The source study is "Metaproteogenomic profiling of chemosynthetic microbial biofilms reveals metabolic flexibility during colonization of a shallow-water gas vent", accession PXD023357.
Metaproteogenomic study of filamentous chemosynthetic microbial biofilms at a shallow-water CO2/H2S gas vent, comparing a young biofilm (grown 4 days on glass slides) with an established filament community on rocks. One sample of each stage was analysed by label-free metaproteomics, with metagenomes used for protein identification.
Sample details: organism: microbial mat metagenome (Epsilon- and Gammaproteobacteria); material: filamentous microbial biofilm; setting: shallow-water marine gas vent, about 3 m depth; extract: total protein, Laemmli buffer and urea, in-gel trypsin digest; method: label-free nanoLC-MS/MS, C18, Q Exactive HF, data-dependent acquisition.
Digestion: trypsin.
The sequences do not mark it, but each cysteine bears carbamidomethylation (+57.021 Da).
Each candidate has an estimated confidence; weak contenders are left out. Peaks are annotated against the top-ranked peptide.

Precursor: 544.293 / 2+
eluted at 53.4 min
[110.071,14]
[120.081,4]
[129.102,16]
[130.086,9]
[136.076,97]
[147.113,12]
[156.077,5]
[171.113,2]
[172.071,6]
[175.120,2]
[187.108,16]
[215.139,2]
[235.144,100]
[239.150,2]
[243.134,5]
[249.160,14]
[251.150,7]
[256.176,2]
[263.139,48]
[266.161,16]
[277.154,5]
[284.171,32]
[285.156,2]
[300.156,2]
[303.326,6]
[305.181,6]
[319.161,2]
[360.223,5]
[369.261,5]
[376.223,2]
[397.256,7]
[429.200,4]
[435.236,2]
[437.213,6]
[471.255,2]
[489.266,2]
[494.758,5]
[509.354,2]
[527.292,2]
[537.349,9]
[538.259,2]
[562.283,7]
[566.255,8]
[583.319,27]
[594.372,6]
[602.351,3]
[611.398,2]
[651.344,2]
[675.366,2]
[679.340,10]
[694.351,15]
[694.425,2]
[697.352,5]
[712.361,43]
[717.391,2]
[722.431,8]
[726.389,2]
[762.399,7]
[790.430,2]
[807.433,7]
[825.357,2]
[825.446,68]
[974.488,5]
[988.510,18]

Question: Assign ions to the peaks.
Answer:
ion	m/z
y1	147.113
y2	284.171
y3	397.256
y5	583.319
y6	712.361
y7	825.446
y8	988.510
y8^2+	494.758
b2	263.139
b3	376.223
b5	562.283
y1-H2O	129.102
y1-NH3	130.086
y2-H2O	266.161
y6-H2O	694.351
y7-H2O	807.433
a2	235.144
LE-CO internal	215.139
LE internal	243.134
YL-CO internal	249.160
IH internal	251.150
YL internal	277.154
LEG internal	300.156
LEGE internal	429.200
GEIH internal	437.213
imm. H	110.071
imm. Y	136.076

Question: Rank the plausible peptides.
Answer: VYLEGEIHK
Reliability: confident

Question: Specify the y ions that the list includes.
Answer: y1, y2, y3, y5, y6, y7 and y8.

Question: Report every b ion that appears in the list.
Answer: b2, b3 and b5.

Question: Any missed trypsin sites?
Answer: No missed cleavages.